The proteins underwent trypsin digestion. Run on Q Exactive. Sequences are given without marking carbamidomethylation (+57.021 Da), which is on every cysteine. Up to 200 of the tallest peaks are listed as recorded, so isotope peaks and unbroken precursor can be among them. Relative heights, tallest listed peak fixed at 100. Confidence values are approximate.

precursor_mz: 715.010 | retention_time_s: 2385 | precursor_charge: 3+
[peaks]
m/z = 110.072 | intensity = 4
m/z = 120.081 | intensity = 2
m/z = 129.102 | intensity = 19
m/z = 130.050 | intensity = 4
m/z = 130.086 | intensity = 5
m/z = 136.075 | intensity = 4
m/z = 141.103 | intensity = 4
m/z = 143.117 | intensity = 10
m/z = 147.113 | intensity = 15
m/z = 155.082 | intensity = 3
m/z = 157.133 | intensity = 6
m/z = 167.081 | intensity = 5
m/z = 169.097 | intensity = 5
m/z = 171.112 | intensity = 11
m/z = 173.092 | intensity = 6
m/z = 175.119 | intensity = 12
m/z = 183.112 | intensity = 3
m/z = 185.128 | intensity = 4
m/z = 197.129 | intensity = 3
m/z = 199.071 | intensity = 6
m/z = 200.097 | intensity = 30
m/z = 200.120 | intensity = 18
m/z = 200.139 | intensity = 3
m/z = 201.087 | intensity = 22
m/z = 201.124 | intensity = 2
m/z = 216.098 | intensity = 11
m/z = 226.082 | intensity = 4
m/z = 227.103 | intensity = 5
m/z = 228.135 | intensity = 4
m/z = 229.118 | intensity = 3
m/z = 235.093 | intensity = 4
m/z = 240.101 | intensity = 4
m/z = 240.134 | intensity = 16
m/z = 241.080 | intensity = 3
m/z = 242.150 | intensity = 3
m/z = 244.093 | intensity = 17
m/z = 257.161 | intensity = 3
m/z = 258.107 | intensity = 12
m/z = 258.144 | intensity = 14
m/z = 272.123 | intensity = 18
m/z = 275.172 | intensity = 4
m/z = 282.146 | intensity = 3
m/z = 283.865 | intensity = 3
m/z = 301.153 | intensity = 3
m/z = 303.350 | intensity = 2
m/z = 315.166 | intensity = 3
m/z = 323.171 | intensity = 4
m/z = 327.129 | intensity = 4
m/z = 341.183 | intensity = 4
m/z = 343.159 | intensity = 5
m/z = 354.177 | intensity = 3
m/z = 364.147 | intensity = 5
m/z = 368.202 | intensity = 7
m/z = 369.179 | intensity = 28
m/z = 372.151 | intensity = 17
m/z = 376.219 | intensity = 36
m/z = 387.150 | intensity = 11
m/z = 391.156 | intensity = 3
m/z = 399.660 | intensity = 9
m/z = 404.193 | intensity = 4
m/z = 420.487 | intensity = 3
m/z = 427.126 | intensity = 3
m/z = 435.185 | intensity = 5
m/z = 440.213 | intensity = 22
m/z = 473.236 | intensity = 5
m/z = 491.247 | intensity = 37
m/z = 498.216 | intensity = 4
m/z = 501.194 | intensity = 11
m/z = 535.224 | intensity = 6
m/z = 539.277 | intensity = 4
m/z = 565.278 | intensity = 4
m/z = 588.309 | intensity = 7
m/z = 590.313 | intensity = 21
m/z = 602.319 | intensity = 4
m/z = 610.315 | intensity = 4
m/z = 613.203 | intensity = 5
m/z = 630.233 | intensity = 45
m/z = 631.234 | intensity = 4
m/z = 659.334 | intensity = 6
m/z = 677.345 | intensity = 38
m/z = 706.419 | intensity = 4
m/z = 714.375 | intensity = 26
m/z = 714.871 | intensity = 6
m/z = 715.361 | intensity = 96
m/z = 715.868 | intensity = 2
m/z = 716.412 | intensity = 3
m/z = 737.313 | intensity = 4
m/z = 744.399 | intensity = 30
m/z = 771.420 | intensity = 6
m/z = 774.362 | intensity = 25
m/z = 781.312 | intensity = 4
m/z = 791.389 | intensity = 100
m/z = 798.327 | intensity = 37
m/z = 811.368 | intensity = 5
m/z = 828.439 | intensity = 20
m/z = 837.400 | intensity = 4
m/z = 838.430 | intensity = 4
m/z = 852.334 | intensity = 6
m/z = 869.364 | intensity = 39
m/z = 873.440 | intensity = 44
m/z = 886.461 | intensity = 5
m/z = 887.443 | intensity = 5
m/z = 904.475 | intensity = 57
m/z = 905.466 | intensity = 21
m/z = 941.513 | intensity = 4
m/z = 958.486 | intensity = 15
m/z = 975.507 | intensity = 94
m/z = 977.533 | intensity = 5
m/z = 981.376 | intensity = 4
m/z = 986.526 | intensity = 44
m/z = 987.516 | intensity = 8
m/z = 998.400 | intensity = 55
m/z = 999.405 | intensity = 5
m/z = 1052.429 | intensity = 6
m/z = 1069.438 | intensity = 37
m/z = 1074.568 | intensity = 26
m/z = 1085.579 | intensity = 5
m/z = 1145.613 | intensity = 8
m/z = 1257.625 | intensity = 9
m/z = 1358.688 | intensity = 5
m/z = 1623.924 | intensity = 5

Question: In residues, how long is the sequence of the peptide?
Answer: The peptide has 20 residues.

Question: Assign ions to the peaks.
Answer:
147.113  y1 +K
275.172  y2 +Q
376.219  y3 +T
491.247  y4 +D
590.313  y5 +V
677.345  y6 +S
791.389  y7 +N
904.475  y8 +L
975.507  y9 +A
1074.568  y10 +V
1145.613  y11 +A
244.093  b2 +NE
372.151  b3 +Q
501.194  b4 +E
630.233  b5 +E
798.327  b7 +PA
869.364  b8 +A
998.400  b9 +E
1069.438  b10 +A
129.102  y1-H2O
130.086  y1-NH3
257.161  y2-H2O
258.144  y2-NH3
473.236  y4-H2O
659.334  y6-H2O
774.362  y7-NH3
886.461  y8-H2O
887.443  y8-NH3
958.486  y9-NH3
1257.625  y12-NH3
226.082  b2-H2O
613.203  b5-NH3
852.334  b8-NH3
981.376  b9-NH3
1052.429  b10-NH3
216.098  a2
141.103  int. PA-CO
143.117  int. AV-CO
157.133  int. AL-CO
169.097  int. PA
171.112  int. AV
173.092  int. AE-CO
185.128  int. AL
200.139  int. LN-CO
201.087  int. AE
227.103  int. EP
228.135  int. LN
240.134  int. PAA
242.150  int. AVA
258.107  int. EQ
272.123  int. AAE
315.166  int. LNS
343.159  int. AAEA
369.179  int. EPAA
387.150  int. EQE
440.213  int. PAAEA
631.234  b5+i
999.405  b9+i

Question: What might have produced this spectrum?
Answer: NEQEEPAAEAVALNSVDTQK
Confidence: 99%

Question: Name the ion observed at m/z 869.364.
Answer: Identity of m/z 869.364: b8 - the first 8 residues (NEQEEPAA), charge 1+.

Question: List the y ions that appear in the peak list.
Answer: y1, y2, y3, y4, y5, y6, y7, y8, y9, y10 and y11.

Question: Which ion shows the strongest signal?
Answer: The peak at m/z 791.389 is assigned to y7, which represents the last 7 residues (NSVDTQK), charge 1+.

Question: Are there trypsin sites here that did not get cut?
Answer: Missed sites: 0.